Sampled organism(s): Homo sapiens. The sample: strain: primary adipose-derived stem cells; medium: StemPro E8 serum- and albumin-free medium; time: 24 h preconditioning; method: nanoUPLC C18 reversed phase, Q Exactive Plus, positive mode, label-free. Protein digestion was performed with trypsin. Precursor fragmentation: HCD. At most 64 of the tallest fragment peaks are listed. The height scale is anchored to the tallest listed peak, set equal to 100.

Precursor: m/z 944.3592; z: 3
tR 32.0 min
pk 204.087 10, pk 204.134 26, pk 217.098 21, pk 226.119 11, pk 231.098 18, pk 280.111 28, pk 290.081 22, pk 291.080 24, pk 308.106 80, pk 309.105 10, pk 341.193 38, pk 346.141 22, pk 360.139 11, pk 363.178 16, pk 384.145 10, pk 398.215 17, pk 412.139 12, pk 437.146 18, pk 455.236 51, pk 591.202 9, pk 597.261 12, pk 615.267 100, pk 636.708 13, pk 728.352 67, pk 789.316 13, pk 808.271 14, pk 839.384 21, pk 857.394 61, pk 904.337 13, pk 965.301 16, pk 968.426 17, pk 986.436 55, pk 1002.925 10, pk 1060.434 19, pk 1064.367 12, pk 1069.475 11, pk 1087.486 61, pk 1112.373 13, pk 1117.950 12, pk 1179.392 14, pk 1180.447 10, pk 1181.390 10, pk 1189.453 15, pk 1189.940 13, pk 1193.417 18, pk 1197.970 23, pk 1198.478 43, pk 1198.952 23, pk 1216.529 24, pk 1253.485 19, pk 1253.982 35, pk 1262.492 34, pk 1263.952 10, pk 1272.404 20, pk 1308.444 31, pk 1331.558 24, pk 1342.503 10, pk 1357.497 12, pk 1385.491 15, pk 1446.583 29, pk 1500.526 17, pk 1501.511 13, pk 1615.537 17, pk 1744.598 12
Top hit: FC(cam)EC(cam)DDREC(cam)IDDETEEIC(cam)GGHGK
Probability: 0.99
Explained intensity: 77% | Bond coverage: 20 of 22 | Protein match: Integrin beta-like protein 1 (ITGBL1, O95965) | Precursor neutral mass: 2830.056 Da | Order taken from the database: R7-E8, G22-K23
Peak labels:
204.134 y_2
231.098 int(ET)
280.111 a_2
290.081 int(C(cam)E)
308.106 b_2
341.193 y_3
360.139 int(ETE)
398.215 y_4
412.139 int(C(cam)GGH)
437.146 b_3
455.236 y_5
615.267 y_6
636.708 b_9 2+
728.352 y_7
808.271 b_12 2+
839.384 y_8-H2O
857.394 y_8
968.426 y_9-H2O
986.436 y_9
1002.925 y_17 2+
1060.434 y_18 2+
1069.475 y_10-H2O
1087.486 y_10
1112.373 b_8
1117.950 y_19 2+
1189.453 y_20-NH3 2+
1197.970 y_20 2+
1198.478 y_20 2+ iso1
1216.529 y_11
1253.485 y_21-H2O 2+
1253.982 y_21-NH3 2+
1262.492 y_21 2+
1272.404 b_9
1331.558 y_12
1342.503 y_22 2+
1357.497 a_10
1385.491 b_10
1446.583 y_13
1500.526 b_11
1615.537 b_12
1744.598 b_13